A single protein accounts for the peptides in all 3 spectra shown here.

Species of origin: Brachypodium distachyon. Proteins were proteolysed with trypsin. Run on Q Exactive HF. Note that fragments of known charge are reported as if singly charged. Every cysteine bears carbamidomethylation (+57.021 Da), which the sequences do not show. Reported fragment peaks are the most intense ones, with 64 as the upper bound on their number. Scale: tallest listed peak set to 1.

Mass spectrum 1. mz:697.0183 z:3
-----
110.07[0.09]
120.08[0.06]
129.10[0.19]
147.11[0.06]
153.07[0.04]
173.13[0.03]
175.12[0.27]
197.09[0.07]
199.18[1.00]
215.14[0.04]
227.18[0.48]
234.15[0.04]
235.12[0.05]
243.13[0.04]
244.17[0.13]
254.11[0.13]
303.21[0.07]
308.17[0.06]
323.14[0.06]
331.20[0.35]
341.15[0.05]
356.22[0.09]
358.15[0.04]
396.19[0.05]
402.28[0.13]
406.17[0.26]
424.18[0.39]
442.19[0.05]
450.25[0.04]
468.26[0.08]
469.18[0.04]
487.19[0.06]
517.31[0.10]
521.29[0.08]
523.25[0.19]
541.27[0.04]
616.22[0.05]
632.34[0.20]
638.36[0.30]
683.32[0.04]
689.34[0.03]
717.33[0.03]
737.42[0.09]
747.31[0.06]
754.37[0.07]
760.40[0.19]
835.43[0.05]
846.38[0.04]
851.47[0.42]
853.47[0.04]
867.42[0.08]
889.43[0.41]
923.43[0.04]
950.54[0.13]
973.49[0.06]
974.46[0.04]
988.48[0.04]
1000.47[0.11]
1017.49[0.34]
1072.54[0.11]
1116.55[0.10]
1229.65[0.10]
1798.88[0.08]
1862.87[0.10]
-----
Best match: LLEYGHM[+15.9949]LVQEQDN[+0.9840]VKR
Probability correct: 95%
Interpreted peaks:
| m/z | ion |
|---|---|
| 110.07 | imm(H) |
| 175.12 | y1 |
| 199.18 | a2 |
| 215.14 | int LE-CO |
| 227.18 | b2 |
| 243.13 | int LE |
| 303.21 | y2 |
| 356.22 | b3 |
| 358.15 | int YGH |
| 402.28 | y3 |
| 487.19 | int EYGH |
| 517.31 | y4 |
| 632.34 | y5 |
| 760.40 | y6 |
| 867.42 | y14^2 |
| 889.43 | y7 |
| 923.43 | y15-NH3^2 |
| 973.49 | b8 |
| 988.48 | y16^2 |
| 1000.47 | y8-NH3 |
| 1017.49 | y8 |
| 1072.54 | b9 |
| 1116.55 | y9 |
| 1229.65 | y10 |
| 1798.88 | y15-CH4SO |
| 1862.87 | y15 |

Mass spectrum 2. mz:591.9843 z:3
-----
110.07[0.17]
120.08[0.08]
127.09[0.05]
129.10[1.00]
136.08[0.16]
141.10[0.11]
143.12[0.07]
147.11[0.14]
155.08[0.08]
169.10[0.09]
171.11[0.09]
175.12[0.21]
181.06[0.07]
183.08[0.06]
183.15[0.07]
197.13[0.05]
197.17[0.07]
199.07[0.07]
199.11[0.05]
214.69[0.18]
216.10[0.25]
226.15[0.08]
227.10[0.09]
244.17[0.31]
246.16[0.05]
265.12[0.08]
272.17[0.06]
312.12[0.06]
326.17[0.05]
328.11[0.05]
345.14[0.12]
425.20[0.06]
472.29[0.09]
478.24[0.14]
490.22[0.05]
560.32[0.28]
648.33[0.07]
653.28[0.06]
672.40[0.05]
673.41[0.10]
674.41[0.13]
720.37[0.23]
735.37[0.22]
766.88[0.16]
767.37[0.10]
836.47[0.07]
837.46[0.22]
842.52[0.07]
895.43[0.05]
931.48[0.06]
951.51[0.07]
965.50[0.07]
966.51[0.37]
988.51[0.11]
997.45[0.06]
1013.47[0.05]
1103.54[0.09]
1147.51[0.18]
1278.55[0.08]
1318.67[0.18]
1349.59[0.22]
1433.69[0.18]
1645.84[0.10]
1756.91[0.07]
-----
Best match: KLVN[+0.9840]SKDGPVSFEQPK
Probability correct: 98%
Interpreted peaks:
| m/z | ion |
|---|---|
| 120.08 | imm(F) |
| 129.10 | y1-H2O |
| 147.11 | y1 |
| 226.15 | y2-H2O |
| 244.17 | y2 |
| 648.33 | y5 |
| 735.37 | y6 |
| 766.88 | y14^2 |
| 931.48 | y8 |
| 988.51 | y9 |
| 1103.54 | y10 |
| 1318.67 | y12 |
| 1433.69 | y13 |
| 1645.84 | y15 |

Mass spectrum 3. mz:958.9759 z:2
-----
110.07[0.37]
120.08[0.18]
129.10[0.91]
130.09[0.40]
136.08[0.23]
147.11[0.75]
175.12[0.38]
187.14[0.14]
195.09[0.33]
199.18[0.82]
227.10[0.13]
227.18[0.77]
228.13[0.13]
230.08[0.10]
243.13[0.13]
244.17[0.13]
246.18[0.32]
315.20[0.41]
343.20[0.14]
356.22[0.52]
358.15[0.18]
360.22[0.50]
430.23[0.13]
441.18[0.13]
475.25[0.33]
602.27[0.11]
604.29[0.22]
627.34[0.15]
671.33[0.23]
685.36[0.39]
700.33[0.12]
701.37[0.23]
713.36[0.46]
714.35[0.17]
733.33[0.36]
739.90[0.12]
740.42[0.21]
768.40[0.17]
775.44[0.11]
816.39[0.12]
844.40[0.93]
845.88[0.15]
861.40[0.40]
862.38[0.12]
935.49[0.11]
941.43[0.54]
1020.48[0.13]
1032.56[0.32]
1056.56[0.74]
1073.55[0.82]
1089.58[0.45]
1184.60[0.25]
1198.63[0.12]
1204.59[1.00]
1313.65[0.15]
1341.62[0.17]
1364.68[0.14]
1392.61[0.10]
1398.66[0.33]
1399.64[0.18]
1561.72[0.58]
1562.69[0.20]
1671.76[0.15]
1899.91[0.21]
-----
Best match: LLEYGHMLVQEQ[+0.9840]DNVK
Probability correct: 99%
Interpreted peaks:
| m/z | ion |
|---|---|
| 110.07 | imm(H) |
| 129.10 | y1-H2O |
| 130.09 | y1-NH3 |
| 136.08 | imm(Y) |
| 147.11 | y1 |
| 195.09 | int GH |
| 199.18 | a2 |
| 227.18 | b2 |
| 228.13 | int VQ |
| 230.08 | int DN |
| 243.13 | int LE |
| 246.18 | y2 |
| 343.20 | y3-NH3 |
| 356.22 | b3 |
| 358.15 | int YGH |
| 360.22 | y3 |
| 475.25 | y4 |
| 604.29 | y5 |
| 671.33 | y11^2 |
| 685.36 | a6 |
| 713.36 | b6 |
| 733.33 | y6 |
| 844.40 | b7 |
| 845.88 | y14^2 |
| 861.40 | y7 |
| 1056.56 | b9 |
| 1073.55 | y9 |
| 1184.60 | b10 |
| 1204.59 | y10 |
| 1313.65 | b11 |
| 1398.66 | y12 |
| 1561.72 | y13 |
| 1671.76 | b14 |

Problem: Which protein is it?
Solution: Ribulose bisphosphate carboxylase/oxygenase activase, chloroplastic (LOC100836073, I1IJ15).

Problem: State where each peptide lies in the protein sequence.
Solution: KLVNSKDGPVSFEQPK (363-378), LLEYGHMLVQEQDNVK (384-399), LLEYGHMLVQEQDNVKR (384-400).

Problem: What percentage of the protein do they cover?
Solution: Sequence coverage is 7% (33 of 465 residues).